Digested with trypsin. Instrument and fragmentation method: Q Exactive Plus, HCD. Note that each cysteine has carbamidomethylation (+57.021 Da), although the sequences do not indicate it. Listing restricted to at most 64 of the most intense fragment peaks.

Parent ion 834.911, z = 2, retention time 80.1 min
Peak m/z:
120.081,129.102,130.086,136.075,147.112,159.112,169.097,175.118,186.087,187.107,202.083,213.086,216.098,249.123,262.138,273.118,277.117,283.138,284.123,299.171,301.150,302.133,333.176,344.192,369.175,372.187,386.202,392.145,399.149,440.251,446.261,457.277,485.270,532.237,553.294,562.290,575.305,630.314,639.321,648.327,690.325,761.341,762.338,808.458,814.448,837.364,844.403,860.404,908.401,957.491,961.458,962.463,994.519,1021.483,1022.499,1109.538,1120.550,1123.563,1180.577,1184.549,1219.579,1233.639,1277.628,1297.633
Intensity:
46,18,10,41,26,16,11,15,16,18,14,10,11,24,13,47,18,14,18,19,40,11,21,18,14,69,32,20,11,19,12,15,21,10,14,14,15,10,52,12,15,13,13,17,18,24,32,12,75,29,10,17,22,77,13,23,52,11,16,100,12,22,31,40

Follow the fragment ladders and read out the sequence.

Precursor m/z = 834.911, charge = 2+, neutral mass = 1667.807 Da.

y ions in order from the C-terminus, measured from water plus a proton (19.018):
y1 147.112: +128.094 = K
y2 262.138: +115.026 = D
y3 333.176: +71.038 = A
y4 446.261: +113.085 = L/I
y5 575.305: +129.044 = E
y6 690.325: +115.020 = D
y7 837.364: +147.039 = M(+15.99)
y8 908.401: +71.037 = A
y9 1021.483: +113.082 = L/I
y10 1184.549: +163.066 = Y
y11 1297.633: +113.084 = L/I
Gap from the last y ion to MH+: 371.18 = an unread stretch

In the b series, reading runs from the N-terminus and begins at a proton (1.007):
b2 187.107: +186.100 = a gap that could be S + V
b3 301.150: +114.043 = N
b4 372.187: +71.037 = A
b5 485.270: +113.083 = L/I
b6 648.327: +163.057 = Y

Sequence with mass gaps: [186.100]NALYLAM(+15.99)DELADK. L stands for leucine or isoleucine, which have the same mass.

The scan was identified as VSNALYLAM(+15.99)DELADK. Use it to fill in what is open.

186.100 Da is VS, whose residues add up to 186.100.
Total: 1667.808 Da calculated, 1667.807 Da from the precursor.

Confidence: 0.99
Peak labels:
147.11: y1
262.14: y2
333.18: y3
446.26: y4
575.31: y5
690.33: y6
837.36: y7
908.40: y8
1021.48: y9
1184.55: y10
1297.63: y11
187.11: b2
301.15: b3
372.19: b4
485.27: b5
648.33: b6
129.10: y1-H2O
130.09: y1-NH3
844.40: y8-CH4SO
957.49: y9-CH4SO
1120.55: y10-CH4SO
1233.64: y11-CH4SO
169.10: b2-H2O
283.14: b3-H2O
284.12: b3-NH3
814.45: b8-H2O
962.46: b9-NH3
159.11: a2
344.19: a4
457.28: a5
186.09: int(NA)
202.08: int(SN)
273.12: int(SNA)
299.17: int(NAL)
386.20: int(SNAL)
136.08: immonium Y
Apparently also in the isolation window: FEDPADGEAALTASFK [z=2] - b2 277.12, b3 392.15, y5 553.29, y8 808.46, y10 994.52, y11 1109.54, y12 1180.58, y13 1277.63